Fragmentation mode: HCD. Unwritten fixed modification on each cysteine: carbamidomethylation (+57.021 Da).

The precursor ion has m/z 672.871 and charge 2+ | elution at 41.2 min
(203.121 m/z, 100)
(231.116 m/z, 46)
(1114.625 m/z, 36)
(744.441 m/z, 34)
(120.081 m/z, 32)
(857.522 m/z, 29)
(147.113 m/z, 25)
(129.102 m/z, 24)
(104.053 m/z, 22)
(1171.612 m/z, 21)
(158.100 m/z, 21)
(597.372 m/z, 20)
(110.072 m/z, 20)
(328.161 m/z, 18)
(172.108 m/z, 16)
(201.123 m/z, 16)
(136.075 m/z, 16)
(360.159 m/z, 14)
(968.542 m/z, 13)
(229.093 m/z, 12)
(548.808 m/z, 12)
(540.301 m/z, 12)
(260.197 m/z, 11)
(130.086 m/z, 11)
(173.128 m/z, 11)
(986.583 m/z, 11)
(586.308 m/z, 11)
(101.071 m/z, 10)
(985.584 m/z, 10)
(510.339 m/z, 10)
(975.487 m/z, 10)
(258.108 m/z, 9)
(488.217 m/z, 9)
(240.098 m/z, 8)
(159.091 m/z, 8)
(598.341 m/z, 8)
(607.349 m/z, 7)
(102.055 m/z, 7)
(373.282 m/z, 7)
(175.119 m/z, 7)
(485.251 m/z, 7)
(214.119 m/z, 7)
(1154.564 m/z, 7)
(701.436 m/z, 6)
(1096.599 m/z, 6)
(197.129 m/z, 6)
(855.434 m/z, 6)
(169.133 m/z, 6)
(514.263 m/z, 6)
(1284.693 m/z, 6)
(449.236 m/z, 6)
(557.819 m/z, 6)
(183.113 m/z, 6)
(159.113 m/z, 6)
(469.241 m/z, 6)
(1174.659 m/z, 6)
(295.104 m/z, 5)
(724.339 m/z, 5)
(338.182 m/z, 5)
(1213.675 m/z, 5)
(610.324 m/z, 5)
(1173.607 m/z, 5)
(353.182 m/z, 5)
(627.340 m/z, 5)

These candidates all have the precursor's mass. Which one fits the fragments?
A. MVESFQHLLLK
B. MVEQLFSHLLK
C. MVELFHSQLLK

Choose B, MVEQLFSHLLK. Series b and y, matched ions: 10 for A, 14 for B and 10 for C.

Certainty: 99%
Annotation: 147.113 is y1, 260.197 is y2, 373.282 is y3, 510.339 is y4, 597.372 is y5, 744.441 is y6, 857.522 is y7, 985.584 is y8, 1114.625 is y9, 557.819 is y9++, 607.349 is y10++, 231.116 is b2, 360.159 is b3, 488.217 is b4, 129.102 is y1-H2O, 130.086 is y1-NH3, 548.808 is y9-H2O++, 598.341 is y10-H2O++, 203.121 is a2, 240.098 is int. EQ-H2O, 258.108 is int. EQ, 338.182 is int. SHL, 485.251 is int. LFSH, 101.071 is immonium Q, 102.055 is immonium E, 104.053 is immonium M, 110.072 is immonium H, 120.081 is immonium F, 986.583 is y8 M+1